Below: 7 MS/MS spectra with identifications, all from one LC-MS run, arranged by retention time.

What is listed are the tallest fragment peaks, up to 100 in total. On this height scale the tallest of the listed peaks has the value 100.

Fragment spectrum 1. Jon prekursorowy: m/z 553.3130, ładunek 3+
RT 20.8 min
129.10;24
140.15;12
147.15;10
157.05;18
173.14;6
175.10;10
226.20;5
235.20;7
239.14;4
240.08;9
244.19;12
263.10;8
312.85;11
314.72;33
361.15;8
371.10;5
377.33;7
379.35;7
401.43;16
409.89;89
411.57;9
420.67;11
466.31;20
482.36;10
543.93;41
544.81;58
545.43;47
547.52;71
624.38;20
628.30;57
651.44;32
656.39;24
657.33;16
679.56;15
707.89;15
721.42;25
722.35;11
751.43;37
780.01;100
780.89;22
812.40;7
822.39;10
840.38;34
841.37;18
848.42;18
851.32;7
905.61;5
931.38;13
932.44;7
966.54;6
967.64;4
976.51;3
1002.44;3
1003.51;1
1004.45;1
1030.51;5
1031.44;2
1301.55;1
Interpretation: GSRAVGGAPSPPPPVRR, 90%
Mass error: -0.0 ppm; Backbone bonds with an ion: 7 of 16; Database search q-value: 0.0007; From protein: TBC1 domain family member 10B (Tbc1d10b, Q8BHL3)
Peak annotations: 175.10 [y1 +R], 624.38 [y5], 312.85 [y5++], 721.42 [y6 +P], 361.15 [y6++], 409.89 [y7++ +P], 905.61 [y8 +S], 1002.44 [y9 +P], 679.56 [y14++], 656.39 [b8], 377.33 [b9++ +P], 840.38 [b10 +S], 420.67 [b10++], 157.05 [y1-H2O], 822.39 [b10-H2O], 547.52 [prec-H2O+++], 722.35 [y6 M+1], 841.37 [b10 M+1], 1003.51 [y9 M+1]

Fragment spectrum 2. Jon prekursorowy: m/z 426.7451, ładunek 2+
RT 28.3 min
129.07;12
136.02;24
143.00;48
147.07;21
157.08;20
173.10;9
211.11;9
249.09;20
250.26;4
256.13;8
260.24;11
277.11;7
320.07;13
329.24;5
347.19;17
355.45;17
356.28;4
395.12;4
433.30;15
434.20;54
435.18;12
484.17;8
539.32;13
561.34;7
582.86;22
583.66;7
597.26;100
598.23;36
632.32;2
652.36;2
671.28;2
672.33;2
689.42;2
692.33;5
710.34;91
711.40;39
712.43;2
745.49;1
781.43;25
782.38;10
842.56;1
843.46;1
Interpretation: AALYSSIK, 99%
Mass error: +0.4 ppm; Backbone bonds with an ion: 7 of 7; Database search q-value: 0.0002; From protein: Isoform 2 of PH and SEC7 domain-containing protein 1 (Psd, Q5DTT2-2)
Peak annotations: 147.07 [y1 +K], 260.24 [y2 +I], 347.19 [y3 +S], 434.20 [y4 +S], 597.26 [y5 +Y], 710.34 [y6 +L], 781.43 [y7 +A], 143.00 [b2 +AA], 256.13 [b3 +L], 129.07 [y1-H2O], 329.24 [y3-H2O], 692.33 [y6-H2O], 136.02 [Y immonium], 435.18 [y4 M+1], 598.23 [y5 M+1], 711.40 [y6 M+1], 782.38 [y7 M+1]

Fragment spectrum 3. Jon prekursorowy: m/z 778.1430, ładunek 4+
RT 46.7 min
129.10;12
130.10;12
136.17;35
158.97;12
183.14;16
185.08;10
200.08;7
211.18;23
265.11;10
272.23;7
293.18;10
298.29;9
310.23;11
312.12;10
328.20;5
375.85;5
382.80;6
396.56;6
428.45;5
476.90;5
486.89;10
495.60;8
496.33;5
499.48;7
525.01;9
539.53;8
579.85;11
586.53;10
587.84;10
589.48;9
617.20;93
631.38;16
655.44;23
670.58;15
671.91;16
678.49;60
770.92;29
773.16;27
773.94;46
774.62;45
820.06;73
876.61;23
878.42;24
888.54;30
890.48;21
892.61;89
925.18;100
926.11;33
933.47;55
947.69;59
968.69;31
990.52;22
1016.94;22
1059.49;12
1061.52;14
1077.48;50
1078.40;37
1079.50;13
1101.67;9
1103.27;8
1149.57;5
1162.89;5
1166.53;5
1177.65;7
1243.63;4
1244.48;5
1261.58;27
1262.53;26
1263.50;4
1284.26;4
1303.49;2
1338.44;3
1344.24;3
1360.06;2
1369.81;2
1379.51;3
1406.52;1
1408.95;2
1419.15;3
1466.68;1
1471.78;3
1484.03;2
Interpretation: YEALREEVSPSPLSSSTVEGAQHPPAAATK, 90%
Mass error: +2.1 ppm; Backbone bonds with an ion: 10 of 29; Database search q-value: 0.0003; From protein: Synergin gamma (Synrg, Q5SV85)
Peak annotations: 655.44 [y7], 328.20 [y7++], 525.01 [y11++], 1177.65 [y12 +E], 589.48 [y12++], 820.06 [y17++], 876.61 [y18++ +L], 925.18 [y19++ +P], 617.20 [y19+++], 968.69 [y20++ +S], 1016.94 [y21++ +P], 678.49 [y21+++], 293.18 [b2 +YE], 990.52 [b8], 1077.48 [b9 +S], 539.53 [b9++], 587.84 [b10++ +P], 1261.58 [b11 +S], 631.38 [b11++], 1471.78 [b13 +PL], 129.10 [y1-H2O], 1059.49 [b9-H2O], 1243.63 [b11-H2O], 1244.48 [b11-NH3], 265.11 [a2], 773.94 [prec-H2O++++], 136.17 [Y immonium], 1078.40 [b9 M+1], 1262.53 [b11 M+1]

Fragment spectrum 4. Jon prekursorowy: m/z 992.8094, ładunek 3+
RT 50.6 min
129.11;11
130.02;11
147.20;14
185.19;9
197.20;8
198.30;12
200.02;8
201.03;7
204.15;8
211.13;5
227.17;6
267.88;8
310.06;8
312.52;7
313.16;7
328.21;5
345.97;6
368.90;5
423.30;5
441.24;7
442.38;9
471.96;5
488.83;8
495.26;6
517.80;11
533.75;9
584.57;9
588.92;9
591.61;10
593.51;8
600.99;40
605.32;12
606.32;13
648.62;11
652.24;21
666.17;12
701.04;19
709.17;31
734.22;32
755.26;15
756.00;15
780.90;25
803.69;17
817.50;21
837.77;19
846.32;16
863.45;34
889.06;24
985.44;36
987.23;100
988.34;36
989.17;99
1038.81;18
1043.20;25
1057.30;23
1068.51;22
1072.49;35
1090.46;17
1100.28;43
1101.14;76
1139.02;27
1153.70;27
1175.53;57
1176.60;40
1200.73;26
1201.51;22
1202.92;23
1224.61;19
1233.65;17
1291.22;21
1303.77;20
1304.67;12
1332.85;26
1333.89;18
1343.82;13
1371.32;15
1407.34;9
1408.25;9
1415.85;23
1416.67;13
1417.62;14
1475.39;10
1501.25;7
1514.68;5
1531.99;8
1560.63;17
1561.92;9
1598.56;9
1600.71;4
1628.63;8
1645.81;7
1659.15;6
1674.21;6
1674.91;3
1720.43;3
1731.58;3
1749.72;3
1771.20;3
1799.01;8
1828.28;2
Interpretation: AAVAQASRDMAQMNDLQAQIEESNKEK, 99%
Mass error: -0.4 ppm; Backbone bonds with an ion: 15 of 26; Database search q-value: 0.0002; From protein: Unconventional myosin-XVIIIa (Myo18a, Q9JMH9)
Peak annotations: 147.20 [y1 +K], 605.32 [y5], 734.22 [y6 +E], 863.45 [y7 +E], 488.83 [y8++ +I], 1175.53 [y10 +AQ], 1303.77 [y11 +Q], 652.24 [y11++], 709.17 [y12++ +L], 1645.81 [y14 +ND], 1332.85 [y23++], 1417.62 [y25++ +VA], 313.16 [b4], 441.24 [b5 +Q], 755.26 [b8 +ASR], 1072.49 [b11 +DMA], 1200.73 [b12 +Q], 600.99 [b12++], 666.17 [b13++ +M], 1560.63 [b15 +ND], 780.90 [b15++], 837.77 [b16++ +L], 1057.30 [b20++], 1415.85 [b26++], 129.11 [y1-H2O], 130.02 [y1-NH3], 1514.68 [y13-NH3], 423.30 [b5-H2O], 495.26 [b6-NH3], 846.32 [y7-NH3 or y22+++], 889.06 [y15++ or y23+++], 1176.60 [y10 M+1], 1304.67 [y11 M+1]

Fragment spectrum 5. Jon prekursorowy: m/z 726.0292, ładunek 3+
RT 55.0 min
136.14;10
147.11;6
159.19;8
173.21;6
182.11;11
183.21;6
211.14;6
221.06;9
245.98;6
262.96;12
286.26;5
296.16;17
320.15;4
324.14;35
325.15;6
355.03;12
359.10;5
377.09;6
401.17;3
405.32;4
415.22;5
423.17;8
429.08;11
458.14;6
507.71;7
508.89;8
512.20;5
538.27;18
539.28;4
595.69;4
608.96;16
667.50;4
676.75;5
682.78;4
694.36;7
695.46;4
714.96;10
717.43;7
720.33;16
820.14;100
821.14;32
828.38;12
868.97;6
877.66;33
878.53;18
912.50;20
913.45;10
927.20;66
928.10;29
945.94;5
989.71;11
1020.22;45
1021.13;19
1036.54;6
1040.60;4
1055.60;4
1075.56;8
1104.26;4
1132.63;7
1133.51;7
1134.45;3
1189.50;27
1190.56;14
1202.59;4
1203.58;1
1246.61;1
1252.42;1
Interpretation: HWVDPLPDAEGRQIAANMR, 99%
Mass error: +0.6 ppm; Backbone bonds with an ion: 6 of 18; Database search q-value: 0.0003; From protein: ATP-dependent RNA helicase DHX8 (Dhx8, A2A4P0)
Peak annotations: 608.96 [y11++], 714.96 [y13++ +PD], 820.14 [y15++ +PL], 877.66 [y16++ +D], 927.20 [y17++ +V], 1020.22 [y18++ +W], 324.14 [b2 +HW], 423.17 [b3 +V], 538.27 [b4 +D], 405.32 [b3-H2O], 296.16 [a2], 159.19 [W immonium], 539.28 [b4 M+1]

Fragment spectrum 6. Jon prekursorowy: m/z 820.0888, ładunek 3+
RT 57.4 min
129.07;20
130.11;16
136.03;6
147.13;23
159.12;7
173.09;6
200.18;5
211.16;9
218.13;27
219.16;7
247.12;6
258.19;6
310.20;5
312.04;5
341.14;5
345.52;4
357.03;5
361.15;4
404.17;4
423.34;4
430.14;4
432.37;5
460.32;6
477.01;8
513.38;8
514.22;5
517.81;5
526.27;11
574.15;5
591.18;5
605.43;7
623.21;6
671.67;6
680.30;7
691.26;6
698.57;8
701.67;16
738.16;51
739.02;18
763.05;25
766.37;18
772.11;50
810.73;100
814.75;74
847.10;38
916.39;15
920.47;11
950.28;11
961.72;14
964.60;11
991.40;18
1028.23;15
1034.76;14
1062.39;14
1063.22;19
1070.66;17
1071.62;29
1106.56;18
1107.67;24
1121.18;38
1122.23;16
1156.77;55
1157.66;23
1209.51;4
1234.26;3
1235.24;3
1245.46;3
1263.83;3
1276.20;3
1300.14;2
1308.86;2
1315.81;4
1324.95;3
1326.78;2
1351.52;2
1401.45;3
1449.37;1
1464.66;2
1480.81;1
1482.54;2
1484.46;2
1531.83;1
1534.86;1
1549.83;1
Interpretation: MDNVLIDDRRIHVDFSQSVAK, 99%
Mass error: +0.5 ppm; Backbone bonds with an ion: 11 of 20; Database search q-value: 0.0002; From protein: Peptidyl-prolyl cis-trans isomerase-like 4 (Ppil4, Q9CXG3)
Peak annotations: 147.13 [y1 +K], 218.13 [y2 +A], 159.12 [y3++ +V], 404.17 [y4 +S], 310.20 [y6++ +SQ], 766.37 [y7 +F], 772.11 [y13++], 1106.56 [y19++], 738.16 [y19+++], 247.12 [b2 +MD], 361.15 [b3 +N], 460.32 [b4 +V], 916.39 [b8], 671.67 [b11++ +RRI], 847.10 [b14++ +HVD], 920.47 [b15++ +F], 1028.23 [b17++ +SQ], 1071.62 [b18++ +S], 1121.18 [b19++ +V], 1156.77 [b20++ +A], 129.07 [y1-H2O], 200.18 [y2-H2O], 763.05 [y13-H2O++], 1062.39 [b18-H2O++], 991.40 [y17-H2O++ or y17-NH3++]

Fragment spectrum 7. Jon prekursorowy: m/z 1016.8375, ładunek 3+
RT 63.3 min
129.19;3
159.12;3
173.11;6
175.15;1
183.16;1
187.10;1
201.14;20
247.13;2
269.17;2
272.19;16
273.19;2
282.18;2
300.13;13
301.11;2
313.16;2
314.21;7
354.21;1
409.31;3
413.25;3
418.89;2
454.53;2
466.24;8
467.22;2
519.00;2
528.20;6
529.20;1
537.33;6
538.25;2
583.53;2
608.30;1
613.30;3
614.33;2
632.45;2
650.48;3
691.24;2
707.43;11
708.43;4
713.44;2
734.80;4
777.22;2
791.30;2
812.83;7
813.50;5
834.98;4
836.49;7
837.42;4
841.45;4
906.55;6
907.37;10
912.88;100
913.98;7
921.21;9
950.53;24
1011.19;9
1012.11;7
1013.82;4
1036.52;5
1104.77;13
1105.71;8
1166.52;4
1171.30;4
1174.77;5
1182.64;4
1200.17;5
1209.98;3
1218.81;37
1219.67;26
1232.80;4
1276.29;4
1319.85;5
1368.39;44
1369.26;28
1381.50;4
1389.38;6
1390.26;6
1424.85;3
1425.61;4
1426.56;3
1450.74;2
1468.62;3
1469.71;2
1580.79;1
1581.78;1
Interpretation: SLLPSDPMPSKNISLSSEEEAEGLAGHPR, 99%
Mass error: +1.2 ppm; Backbone bonds with an ion: 18 of 28; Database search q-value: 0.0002; From protein: Rab-like protein 6 (Rabl6, Q5U3K5)
Peak annotations: 175.15 [y1 +R], 272.19 [y2 +P], 409.31 [y3 +H], 466.24 [y4 +G], 537.33 [y5 +A], 269.17 [y5++], 650.48 [y6 +L], 707.43 [y7 +G], 836.49 [y8 +E], 907.37 [y9 +A], 1036.52 [y10 +E], 1468.62 [y14], 1581.78 [y15 +L], 1104.77 [y21++], 1218.81 [y23++ +PM], 1276.29 [y24++ +D], 1319.85 [y25++ +S], 1368.39 [y26++ +P], 912.88 [y26+++], 1424.85 [y27++ +L], 950.53 [y27+++], 201.14 [b2 +SL], 314.21 [b3 +L], 613.30 [b6 +PSD], 841.45 [b8 +PM], 1580.79 [b15], 1200.17 [b23++], 1389.38 [b27++], 632.45 [y6-H2O], 173.11 [a2], 1011.19 [prec-H2O+++], 467.22 [y4 M+1], 538.25 [y5 M+1], 708.43 [y7 M+1], 837.42 [y8 M+1], 1469.71 [y14 M+1]

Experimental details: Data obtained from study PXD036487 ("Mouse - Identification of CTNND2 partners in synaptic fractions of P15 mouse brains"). Source organism: Mus musculus. The study seeks binding partners of the synaptic protein CTNND2 (delta-catenin) in developing synapses. Synaptic membrane fractions from postnatal day 15 mouse brains were immunoprecipitated with an anti-CTNND2 antibody or control rabbit IgG, and the bound proteins were identified by LC-MS/MS. Recorded for this sample: strain: Swiss; material: brain synaptic membrane fraction; time: postnatal day 15. Digested with trypsin. Instrument: Orbitrap Fusion; fragmentation: HCD. Low-resolution MS/MS; allow 0.5 m/z on fragment masses.